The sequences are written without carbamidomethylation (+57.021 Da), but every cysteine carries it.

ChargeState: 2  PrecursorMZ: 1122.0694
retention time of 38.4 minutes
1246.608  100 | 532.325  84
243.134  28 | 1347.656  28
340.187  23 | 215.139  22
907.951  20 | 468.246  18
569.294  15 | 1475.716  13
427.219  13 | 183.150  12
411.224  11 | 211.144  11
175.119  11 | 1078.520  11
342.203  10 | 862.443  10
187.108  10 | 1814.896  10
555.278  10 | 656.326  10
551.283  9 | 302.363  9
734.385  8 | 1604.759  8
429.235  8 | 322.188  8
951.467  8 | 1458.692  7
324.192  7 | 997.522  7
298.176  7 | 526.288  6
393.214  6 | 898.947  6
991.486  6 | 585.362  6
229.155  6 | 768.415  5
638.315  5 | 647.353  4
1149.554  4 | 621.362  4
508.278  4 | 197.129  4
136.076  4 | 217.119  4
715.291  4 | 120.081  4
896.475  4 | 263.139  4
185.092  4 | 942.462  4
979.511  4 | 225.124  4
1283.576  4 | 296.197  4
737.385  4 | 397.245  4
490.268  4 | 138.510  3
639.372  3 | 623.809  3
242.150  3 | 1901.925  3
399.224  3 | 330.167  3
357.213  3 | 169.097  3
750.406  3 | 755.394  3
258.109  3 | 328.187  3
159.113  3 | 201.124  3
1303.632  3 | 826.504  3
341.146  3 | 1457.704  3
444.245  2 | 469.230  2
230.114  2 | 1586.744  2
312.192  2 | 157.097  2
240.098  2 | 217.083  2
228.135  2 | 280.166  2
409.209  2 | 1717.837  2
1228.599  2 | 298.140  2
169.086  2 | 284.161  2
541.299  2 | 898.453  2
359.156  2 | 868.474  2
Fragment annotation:
120.081 → F immonium
157.097 → internal-SP-CO
159.113 → internal-VS-CO
169.097 → internal-PA
175.119 → y1
183.150 → internal-PL-CO
185.092 → internal-SP
187.108 → internal-VS
211.144 → internal-PL
215.139 → a2
217.083 → internal-SE
225.124 → b2-H2O
230.114 → internal-QT
240.098 → internal-EQ-H2O
243.134 → b2
258.109 → internal-EQ
280.166 → internal-SPL-H2O
284.161 → internal-VSP
298.176 → internal-SPL
322.188 → y2
324.192 → b3-H2O
340.187 → internal-PLE
341.146 → internal-EQT-H2O
342.203 → b3
359.156 → internal-EQT
397.245 → internal-IVSP
411.224 → b4-H2O
427.219 → internal-SPLE
429.235 → b4
468.246 → internal-PLEQ
508.278 → b5-H2O
526.288 → b5
532.325 → y4
569.294 → internal-PLEQT
621.362 → b6-H2O
623.809 → y11++
639.372 → b6
647.353 → y5
734.385 → y6
750.406 → b7-H2O
768.415 → b7
862.443 → y7
868.474 → a8
896.475 → b8
898.947 → y16-H2O++
907.951 → y16++
942.462 → y17-H2O++
951.467 → y17++
979.511 → b9-H2O
991.486 → y8
997.522 → b9
1078.520 → y9
1149.554 → y10
1228.599 → y11-H2O
1246.608 → y11
1347.656 → y12
1457.704 → y13-H2O
1458.692 → y13-NH3
1475.716 → y13
1586.744 → y14-H2O
1604.759 → y14
1717.837 → y15
1814.896 → y16
1901.925 → y17
Sequence: EIVSPLEQTPASEQSDPIFR
Confidence: 0.99
Lower-ranked matches: none
Modified residues: none
Monoisotopic mass: 2242.1117 Da
Precursor mass error: +5.6 ppm
Explained intensity: 82%
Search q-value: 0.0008
Source protein: Alpha/beta fold hydrolase (JBJ86_10835, A0AAN5T166)
Protein's organism: Legionella pneumophila
Neutral mass: 2242.124 Da

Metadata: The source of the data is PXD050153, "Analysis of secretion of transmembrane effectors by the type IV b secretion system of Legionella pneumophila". The biological material was derived from Legionella pneumophila. For digestion, trypsin was used. Instrument: Q Exactive; fragmentation: HCD.